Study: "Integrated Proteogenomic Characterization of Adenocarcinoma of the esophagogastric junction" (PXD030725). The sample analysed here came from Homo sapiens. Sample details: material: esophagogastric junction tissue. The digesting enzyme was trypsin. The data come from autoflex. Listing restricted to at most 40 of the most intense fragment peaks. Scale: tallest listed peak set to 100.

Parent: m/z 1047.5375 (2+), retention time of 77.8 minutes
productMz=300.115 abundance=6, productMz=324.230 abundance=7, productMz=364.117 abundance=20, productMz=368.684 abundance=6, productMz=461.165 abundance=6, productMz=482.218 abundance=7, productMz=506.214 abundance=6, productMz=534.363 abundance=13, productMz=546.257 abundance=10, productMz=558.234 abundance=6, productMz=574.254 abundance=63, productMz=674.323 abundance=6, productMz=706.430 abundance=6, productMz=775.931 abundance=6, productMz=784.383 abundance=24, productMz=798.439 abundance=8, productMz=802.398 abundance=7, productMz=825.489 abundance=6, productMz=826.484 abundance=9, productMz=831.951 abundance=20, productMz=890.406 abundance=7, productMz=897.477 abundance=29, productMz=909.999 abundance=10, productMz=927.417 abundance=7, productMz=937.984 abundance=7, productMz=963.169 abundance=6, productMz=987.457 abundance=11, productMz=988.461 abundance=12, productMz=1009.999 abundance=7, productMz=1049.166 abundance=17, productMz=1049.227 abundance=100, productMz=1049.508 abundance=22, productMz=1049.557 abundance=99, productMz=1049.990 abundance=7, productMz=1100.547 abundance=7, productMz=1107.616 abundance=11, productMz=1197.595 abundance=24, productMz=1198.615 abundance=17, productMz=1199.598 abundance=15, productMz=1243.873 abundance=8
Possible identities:
1. M(ox)ESPIPILPLPTPDAETEK [fairly high, 90%]
Mods: oxidation on M1
Elemental formula: C93H152N20O32S
Calculated monoisotopic mass: 2093.0602 Da
Intensity explained: 37%
Cleavages seen: 8 of 18
Taxon: Homo sapiens
Marked peaks:
| m/z | ion |
|---|---|
| 324.230 | int. IPI |
| 364.117 | b3 |
| 461.165 | b4 |
| 534.363 | int. PIPIL |
| 546.257 | a5 |
| 574.254 | b5 |
| 784.383 | b7 |
| 890.406 | y8 |
| 897.477 | b8 |
| 987.457 | y9 |
| 988.461 | y9 13C |
| 1100.547 | y10 |
| 1107.616 | b10 |
| 1197.595 | y11 |